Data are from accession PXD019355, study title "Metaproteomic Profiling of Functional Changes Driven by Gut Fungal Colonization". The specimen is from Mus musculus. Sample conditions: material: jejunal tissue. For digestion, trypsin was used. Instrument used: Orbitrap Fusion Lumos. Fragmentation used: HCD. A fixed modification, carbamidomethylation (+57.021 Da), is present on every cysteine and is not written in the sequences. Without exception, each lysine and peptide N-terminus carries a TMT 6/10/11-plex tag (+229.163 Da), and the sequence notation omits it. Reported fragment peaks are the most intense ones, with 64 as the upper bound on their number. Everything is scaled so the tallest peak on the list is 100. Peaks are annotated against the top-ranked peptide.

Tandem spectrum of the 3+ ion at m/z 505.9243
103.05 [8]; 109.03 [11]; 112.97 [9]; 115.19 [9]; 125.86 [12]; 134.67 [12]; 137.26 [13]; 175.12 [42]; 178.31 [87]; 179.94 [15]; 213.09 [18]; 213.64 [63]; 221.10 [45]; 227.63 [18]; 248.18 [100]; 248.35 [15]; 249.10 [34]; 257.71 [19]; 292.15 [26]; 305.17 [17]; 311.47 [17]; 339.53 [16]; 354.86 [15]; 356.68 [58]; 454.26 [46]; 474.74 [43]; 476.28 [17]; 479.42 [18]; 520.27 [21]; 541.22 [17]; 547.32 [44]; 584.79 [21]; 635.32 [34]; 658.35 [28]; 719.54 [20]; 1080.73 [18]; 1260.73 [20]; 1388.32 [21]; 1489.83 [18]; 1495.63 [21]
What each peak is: 175.12 -> y1 +R; 476.28 -> y4 +STI; 547.32 -> y5 +A; 454.26 -> b2 +SH; 227.63 -> b2^2+; 292.15 -> b3^2+ +E; 356.68 -> b4^2+ +E; 658.35 -> y6-NH3
Best hit: SHEEEQASTIR
Posterior probability: 0.99
Modified residues: only the fixed ones; Formula: C59[13C]4H103N18[15N]O24; Mass error: -1.1 ppm; Matched intensity: 26%; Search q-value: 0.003; Protein match: Band 4.1-like protein 3 (Epb41l3, Q9WV92); Organism: Mus musculus; Peptide ends: one end was not made by the enzyme; Residues the ladder does not order: S1-H2, E5-Q6, S8-I10